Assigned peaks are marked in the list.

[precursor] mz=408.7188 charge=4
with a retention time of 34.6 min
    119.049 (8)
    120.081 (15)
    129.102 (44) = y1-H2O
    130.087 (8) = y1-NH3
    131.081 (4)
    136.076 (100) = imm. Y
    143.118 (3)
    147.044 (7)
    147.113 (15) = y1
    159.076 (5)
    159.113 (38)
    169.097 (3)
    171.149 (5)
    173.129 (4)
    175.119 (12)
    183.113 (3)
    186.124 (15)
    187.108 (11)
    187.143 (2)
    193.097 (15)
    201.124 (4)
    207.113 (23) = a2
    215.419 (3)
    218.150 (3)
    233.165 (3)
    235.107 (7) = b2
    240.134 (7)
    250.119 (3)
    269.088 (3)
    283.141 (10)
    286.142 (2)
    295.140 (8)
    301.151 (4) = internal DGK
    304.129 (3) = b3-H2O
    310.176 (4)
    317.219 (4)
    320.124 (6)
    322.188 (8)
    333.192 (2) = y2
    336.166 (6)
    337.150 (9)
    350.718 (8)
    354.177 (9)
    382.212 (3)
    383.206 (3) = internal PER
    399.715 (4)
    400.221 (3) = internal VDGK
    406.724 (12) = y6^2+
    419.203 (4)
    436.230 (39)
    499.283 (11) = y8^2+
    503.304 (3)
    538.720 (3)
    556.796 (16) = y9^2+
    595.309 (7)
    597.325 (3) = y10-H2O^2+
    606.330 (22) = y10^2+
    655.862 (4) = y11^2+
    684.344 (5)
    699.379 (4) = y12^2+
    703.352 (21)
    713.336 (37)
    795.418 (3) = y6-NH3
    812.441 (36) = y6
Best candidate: YASVVDGKPERPWK, probability 99%
PTMs: none
Elemental formula: C75H114N20O21
Precursor error: -0.4 ppm
From protein: Corrinoid adenosyltransferase MMAB (Esi_0186_0010, D8LH13)
Location: 246-259
Organism: Ectocarpus siliculosus
Observed mass: 1630.846 Da
Stretches of unproven order: Y1-A2, G7-K8, P9-P12

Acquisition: Species sampled: Ectocarpus siliculosus. Conditions of this sample: strain: Ec32; material: histones from isolated nuclei; extract: acid-extracted histones, SDS-PAGE gel band, protease digest. The protease here was trypsin. MS2 spectra: HCD, acquired on Q Exactive HF-X.